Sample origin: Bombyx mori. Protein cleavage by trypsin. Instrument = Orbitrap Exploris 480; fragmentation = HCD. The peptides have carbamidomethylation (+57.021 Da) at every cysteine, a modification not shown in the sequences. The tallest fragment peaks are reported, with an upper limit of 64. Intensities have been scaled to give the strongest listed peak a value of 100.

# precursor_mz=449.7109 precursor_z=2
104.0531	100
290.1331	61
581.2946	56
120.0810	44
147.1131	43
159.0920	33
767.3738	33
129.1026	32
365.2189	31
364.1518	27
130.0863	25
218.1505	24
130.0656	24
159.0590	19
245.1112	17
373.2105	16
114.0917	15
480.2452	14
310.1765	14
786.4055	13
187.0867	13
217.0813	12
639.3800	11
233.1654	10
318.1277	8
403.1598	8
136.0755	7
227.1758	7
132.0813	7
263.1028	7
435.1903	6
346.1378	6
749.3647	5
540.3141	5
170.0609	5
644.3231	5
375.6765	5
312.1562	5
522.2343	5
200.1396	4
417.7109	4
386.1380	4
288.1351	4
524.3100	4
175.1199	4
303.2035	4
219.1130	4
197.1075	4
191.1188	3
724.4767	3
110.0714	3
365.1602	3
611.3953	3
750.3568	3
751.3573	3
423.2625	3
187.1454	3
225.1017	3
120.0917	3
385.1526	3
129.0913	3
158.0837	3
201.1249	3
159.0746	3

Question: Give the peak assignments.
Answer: 147.1131: y1+ | 218.1505: y2+ | 365.2189: y3+ | 480.2452: y4+ | 581.2946: y5+ | 767.3738: y6+ | 318.1277: b2+ | 129.1026: y1-H2O+ | 130.0863: y1-NH3+ | 200.1396: y2-H2O+ | 201.1249: y2-NH3+ | 749.3647: y6-H2O+ | 375.6765: y6-NH3++ | 290.1331: a2+ | 191.1188: int FA-CO | 217.0813: int TD | 219.1130: int FA | 263.1028: int DF | 288.1351: int WT | 346.1378: int TDF-H2O | 364.1518: int TDF | 385.1526: int WTD-H2O | 403.1598: int WTD | 435.1903: int TDFA | 104.0531: immonium M | 120.0810: immonium F | 159.0920: immonium W

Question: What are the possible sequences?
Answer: MWTDFAK
Estimated probability: 99%

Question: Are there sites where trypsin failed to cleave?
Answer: None.

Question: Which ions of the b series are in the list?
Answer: b2.

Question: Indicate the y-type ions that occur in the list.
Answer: y1, y2, y3, y4, y5 and y6.